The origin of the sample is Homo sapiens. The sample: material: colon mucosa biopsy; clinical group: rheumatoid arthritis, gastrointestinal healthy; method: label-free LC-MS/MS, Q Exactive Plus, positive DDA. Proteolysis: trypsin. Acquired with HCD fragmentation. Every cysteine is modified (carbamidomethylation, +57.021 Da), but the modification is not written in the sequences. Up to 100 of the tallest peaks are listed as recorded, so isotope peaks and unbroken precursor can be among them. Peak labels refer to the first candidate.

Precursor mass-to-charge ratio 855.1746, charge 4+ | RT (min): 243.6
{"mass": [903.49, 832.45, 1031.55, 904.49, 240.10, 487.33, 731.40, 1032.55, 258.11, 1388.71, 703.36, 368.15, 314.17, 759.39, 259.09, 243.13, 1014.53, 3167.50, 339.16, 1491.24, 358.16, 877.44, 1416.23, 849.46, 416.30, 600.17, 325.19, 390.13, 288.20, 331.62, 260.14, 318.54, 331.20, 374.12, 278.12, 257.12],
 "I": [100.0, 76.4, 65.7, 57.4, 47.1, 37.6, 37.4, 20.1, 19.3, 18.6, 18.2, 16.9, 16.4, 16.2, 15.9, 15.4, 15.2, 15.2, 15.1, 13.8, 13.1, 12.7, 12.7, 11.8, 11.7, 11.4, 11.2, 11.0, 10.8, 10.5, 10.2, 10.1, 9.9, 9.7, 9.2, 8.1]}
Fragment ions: 288.20 [y2], 416.30 [y3], 487.33 [y4], 731.40 [y6], 832.45 [y7], 903.49 [y8], 1031.55 [y9], 1388.71 [y12], 759.39 [y13 2+], 314.17 [b3], 1014.53 [y9-NH3], 240.10 [internal-EQ-H2O], 243.13 [internal-LE], 257.12 [internal-QQ], 258.11 [internal-EQ], 259.09 [internal-EE], 260.14 [internal-MK], 358.16 [internal-VEE], 374.12 [internal-EDE], 390.13 [internal-EEM], 904.49 [y8 isotope], 1032.55 [y9 isotope]
Best candidate: ALEQQVEEMKTQLEELEDELQATEDAKLR as its M+1 isotope (confidence 0.90)
PTMs: none | Molecular formula: C143H238N38O56S | Monoisotopic mass: 3415.6665 Da | Explained intensity: 78% | Cleavages seen: 10 of 28 | Protein: Myosin-9 (MYH9, P35579) | Order not fixed by the main ion series: A1-E3, Q4-L16, D18-L20, E24-D25, L28-R29